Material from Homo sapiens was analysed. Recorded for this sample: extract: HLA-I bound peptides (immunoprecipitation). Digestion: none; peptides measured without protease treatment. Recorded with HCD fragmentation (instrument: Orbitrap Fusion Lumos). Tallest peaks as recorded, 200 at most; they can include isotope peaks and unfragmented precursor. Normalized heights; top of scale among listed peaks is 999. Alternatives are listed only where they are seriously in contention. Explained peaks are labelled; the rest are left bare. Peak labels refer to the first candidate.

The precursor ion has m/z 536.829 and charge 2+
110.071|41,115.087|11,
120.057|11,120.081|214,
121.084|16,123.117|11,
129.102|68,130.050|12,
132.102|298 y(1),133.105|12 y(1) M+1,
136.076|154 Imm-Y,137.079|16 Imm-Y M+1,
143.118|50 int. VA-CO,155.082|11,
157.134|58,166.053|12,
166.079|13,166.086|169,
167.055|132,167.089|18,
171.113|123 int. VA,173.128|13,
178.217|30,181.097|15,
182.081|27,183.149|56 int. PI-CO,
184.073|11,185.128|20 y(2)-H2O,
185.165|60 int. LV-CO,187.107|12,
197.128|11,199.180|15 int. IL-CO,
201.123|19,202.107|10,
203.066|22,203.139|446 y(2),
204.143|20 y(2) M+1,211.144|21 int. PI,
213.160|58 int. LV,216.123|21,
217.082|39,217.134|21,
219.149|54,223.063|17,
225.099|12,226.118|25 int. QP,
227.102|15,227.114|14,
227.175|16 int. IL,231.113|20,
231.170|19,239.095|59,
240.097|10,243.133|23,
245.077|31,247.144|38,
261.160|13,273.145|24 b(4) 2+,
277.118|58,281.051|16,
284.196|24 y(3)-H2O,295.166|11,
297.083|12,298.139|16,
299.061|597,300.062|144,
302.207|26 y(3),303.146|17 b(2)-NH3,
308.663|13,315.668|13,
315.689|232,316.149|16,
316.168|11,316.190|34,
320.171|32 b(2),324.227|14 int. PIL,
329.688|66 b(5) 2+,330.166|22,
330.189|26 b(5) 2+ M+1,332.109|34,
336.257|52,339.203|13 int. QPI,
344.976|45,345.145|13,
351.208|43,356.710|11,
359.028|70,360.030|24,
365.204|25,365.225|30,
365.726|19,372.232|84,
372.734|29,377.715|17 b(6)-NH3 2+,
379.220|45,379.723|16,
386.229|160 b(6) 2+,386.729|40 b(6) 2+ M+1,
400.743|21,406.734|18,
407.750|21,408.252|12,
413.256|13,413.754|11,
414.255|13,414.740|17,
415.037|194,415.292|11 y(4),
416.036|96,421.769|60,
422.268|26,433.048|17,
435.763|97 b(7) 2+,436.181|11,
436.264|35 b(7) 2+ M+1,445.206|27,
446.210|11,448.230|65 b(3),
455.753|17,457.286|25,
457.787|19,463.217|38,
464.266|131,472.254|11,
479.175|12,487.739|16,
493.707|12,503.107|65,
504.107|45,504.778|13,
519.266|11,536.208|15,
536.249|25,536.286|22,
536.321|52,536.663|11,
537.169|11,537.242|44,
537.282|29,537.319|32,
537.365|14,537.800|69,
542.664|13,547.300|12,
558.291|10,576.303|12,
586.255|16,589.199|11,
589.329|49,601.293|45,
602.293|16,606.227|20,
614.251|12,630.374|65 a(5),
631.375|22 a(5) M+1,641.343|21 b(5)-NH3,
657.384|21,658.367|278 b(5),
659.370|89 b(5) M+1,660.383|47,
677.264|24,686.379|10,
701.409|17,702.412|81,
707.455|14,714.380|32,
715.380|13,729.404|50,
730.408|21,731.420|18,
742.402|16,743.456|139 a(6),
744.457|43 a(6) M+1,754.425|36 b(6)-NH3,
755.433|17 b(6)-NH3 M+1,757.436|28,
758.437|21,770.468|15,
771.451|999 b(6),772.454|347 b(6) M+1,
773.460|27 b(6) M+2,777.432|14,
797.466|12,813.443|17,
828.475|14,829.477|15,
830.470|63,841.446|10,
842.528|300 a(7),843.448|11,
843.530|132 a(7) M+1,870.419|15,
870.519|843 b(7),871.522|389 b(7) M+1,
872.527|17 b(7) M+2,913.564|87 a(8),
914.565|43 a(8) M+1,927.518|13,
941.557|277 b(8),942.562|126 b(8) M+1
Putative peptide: YRQPILVAL, 0.99
Calculated monoisotopic mass: 1071.6441 Da; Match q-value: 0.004; Source protein: Solute carrier family 2, facilitated glucose transporter member 2 (SLC2A2, P11168); Protein positions: 300-308; Taxon: Homo sapiens; Measured neutral mass: 1071.643 Da
Apparently also in the isolation window: FPQLDVSRL, charge 2, m/z 537.80; its peaks: 589.329 y(5), 601.293 b(5), 702.412 y(6), 830.470 y(7)